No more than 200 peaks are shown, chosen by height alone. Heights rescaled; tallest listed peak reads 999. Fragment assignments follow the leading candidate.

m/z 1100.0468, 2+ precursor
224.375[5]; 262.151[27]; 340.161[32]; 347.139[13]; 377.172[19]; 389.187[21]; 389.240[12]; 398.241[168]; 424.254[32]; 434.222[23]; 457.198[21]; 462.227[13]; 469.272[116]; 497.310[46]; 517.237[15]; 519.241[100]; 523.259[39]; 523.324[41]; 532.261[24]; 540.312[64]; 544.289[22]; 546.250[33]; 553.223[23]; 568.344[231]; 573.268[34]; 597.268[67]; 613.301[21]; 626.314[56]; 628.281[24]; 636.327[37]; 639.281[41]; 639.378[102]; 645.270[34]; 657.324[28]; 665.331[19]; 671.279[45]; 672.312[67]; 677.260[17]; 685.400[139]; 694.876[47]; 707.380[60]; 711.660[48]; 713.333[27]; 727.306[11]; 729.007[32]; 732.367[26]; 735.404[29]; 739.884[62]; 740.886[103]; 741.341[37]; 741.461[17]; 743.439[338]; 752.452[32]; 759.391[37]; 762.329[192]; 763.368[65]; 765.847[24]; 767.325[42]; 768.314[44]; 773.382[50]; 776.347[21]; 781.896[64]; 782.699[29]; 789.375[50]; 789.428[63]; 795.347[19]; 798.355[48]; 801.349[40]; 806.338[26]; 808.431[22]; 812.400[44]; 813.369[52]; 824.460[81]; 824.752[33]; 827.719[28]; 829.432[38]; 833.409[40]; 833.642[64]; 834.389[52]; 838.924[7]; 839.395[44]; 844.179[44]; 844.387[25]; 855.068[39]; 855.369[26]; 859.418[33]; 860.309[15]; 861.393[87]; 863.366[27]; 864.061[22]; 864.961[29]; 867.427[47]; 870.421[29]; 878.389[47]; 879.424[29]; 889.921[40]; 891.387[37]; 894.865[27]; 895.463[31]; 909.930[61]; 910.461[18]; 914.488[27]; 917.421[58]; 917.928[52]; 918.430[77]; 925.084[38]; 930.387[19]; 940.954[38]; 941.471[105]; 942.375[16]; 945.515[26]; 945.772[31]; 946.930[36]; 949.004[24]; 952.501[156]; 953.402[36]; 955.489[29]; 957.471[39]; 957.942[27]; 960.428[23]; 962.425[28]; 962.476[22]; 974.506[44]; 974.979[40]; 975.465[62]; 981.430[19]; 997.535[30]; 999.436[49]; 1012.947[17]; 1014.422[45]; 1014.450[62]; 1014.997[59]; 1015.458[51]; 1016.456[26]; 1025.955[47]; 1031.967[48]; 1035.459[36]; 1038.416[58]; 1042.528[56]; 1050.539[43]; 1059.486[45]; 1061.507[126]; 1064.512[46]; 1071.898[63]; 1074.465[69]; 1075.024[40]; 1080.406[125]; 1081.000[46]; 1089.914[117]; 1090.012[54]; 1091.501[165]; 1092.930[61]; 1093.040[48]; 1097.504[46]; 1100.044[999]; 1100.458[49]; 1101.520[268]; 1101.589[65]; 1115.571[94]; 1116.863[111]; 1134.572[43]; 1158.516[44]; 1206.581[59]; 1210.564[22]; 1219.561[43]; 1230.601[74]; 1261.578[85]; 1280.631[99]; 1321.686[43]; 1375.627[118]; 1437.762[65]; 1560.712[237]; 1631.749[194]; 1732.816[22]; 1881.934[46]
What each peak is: 398.241 (b5), 469.272 (b6), 519.241 (y5), 568.344 (b7), 639.378 (b8), 735.404 (b9-H2O), 762.329 (y7), 824.460 (b10), 861.393 (y8), 1014.997 (y21²⁺), 1061.507 (y10), 1100.044 (precursor²⁺), 1261.578 (y12), 1321.686 (b15-NH3), 1375.627 (y13), 1437.762 (b16), 1560.712 (y15), 1631.749 (y16)
Ranked matches:
1. VAGAVAVANANEASLVNEAEGDK, probability 99%
PTMs: none | Chemical formula: C91H151N27O36 | Share of listed intensity explained: 29% | Backbone bonds with an ion: 11 of 22 | Observed mass: 2198.079 Da | Order not fixed by the main ion series: V1-A2, G3-V5, N9-A10, E12-A13, S14-L15, N17-E18, A19-K23

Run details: Sample organism: Arabidopsis thaliana. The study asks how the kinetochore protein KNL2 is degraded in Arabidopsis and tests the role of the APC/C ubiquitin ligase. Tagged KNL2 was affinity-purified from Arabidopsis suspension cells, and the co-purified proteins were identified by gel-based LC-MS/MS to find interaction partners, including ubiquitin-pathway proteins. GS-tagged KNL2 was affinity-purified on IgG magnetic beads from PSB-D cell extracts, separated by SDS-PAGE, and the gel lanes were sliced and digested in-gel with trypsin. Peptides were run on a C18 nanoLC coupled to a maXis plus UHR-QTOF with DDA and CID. Recorded for this sample: extract: IgG bead affinity purification, in-gel tryptic digest. The peptides result from digestion with trypsin. Spectra were acquired on maXis.